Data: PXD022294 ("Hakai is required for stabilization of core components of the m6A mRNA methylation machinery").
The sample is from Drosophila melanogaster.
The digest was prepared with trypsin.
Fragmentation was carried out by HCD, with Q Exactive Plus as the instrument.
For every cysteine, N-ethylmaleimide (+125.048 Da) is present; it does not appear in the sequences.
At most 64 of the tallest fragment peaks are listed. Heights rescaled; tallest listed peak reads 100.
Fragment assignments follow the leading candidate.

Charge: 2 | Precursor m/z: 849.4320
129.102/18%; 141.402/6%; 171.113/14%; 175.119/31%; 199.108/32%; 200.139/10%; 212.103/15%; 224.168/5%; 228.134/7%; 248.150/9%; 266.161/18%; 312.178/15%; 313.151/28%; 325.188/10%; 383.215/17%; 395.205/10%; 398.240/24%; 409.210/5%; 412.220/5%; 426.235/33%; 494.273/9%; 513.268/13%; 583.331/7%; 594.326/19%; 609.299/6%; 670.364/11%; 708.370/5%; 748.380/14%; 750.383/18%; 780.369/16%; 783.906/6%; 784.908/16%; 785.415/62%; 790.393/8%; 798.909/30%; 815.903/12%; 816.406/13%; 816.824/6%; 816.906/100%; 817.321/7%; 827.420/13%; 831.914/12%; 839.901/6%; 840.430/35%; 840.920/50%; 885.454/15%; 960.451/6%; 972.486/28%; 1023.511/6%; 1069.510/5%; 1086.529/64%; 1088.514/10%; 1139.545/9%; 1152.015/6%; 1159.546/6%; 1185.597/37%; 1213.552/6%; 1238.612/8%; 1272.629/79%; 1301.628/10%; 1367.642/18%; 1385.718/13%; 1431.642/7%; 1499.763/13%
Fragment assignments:
| m/z | ion |
|---|---|
| 175.119 | y1 |
| 312.178 | y2 |
| 383.215 | y3 |
| 583.331 | y5 |
| 670.364 | y6 |
| 885.454 | y8 |
| 972.486 | y9 |
| 1086.529 | y10 |
| 1185.597 | y11 |
| 1272.629 | y12 |
| 1385.718 | y13 |
| 1499.763 | y14 |
| 750.383 | y14^2 |
| 798.909 | y15^2 |
| 199.108 | b2 |
| 313.151 | b3 |
| 426.235 | b4 |
| 513.268 | b5 |
| 1069.510 | y10-17 |
| 790.393 | y15-17^2 |
| 409.210 | b4-17 |
| 594.326 | b6-18 |
| 708.370 | b7-18 |
| 171.113 | a2 |
| 398.240 | a4 |
| 840.430 | prec-18^2 |
| 840.920 | prec-17^2 |
| 200.139 | int(NL-28) |
| 212.103 | int(PN) |
| 228.134 | int(NL) |
| 325.188 | int(PNL) |
| 412.220 | int(PNLS) |
Top hit: TPNLSVNSNTSSLAHR
ID confidence: high
Elemental formula: C69H116N24O26
Calculated mass: 1696.8493 Da
Mass error: +0.1 ppm
Bonds covered: 13 of 15
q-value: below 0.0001
Protein: GH16847p (Tbc1d8-9, Q9VP46)
Location: 981-996
Species: Drosophila melanogaster